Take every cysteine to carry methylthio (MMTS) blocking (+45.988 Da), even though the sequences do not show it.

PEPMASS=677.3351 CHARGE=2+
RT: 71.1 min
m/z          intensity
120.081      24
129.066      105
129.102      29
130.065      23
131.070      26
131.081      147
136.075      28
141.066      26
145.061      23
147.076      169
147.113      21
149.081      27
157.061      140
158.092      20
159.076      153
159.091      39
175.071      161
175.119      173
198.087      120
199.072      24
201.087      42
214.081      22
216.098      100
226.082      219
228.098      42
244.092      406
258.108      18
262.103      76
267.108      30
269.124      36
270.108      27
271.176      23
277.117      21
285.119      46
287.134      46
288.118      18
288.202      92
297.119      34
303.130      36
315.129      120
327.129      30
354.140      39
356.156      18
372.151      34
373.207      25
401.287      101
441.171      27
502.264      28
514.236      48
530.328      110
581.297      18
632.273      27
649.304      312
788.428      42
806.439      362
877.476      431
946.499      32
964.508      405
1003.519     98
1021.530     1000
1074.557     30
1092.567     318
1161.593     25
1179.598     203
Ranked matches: {"SSSAGSAEFEIIR": 0.99}
Modified residues: none | Error: -1.2 ppm | Bonds covered: 10 of 12 | Protein match: Uncharacterized protein (AXG93_2381s1380, A0A176VQ56) | Organism: Marchantia polymorpha | Specificity: one end was not made by the enzyme | Stretches of unproven order: E8-F9
Fragment assignments: y_9 (1021.53), y_7 (877.48), b_3-H2O (244.09), y_8 (964.51), y_6 (806.44), y_10 (1092.57), y_11 (1179.60), y_1 (175.12), a_2 (147.08), b_2 (175.07), int(SA) (159.08), int(SA-CO) (131.08), b_2-H2O (157.06), int(SAG-H2O) (198.09), b_4-H2O (315.13), y_4 (530.33), int(AG) (129.07), y_3 (401.29), int(SAG) (216.10), y_9-H2O (1003.52), y_2 (288.20), b_3 (262.10), int(AGSA) (287.13), y_6-H2O (788.43), int(AE) (201.09), int(SSAG) (303.13), b_5-H2O (372.15), y_8-H2O (946.50), y_10-H2O (1074.56), y_9-H2O²⁺ (502.26), int(SAE-H2O) (270.11), int(SA-H2O) (141.07), y_11-H2O (1161.59), Imm-F (120.08), y_2-NH3 (271.18), int(GS) (145.06), int(EF) (277.12), y_1-NH3 (158.09), y_11-H2O²⁺ (581.30), int(SAE) (288.12)

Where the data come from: Sample from Marchantia polymorpha. The proteins underwent trypsin digestion. Which instrument and fragmentation? Orbitrap Exploris 480 and HCD.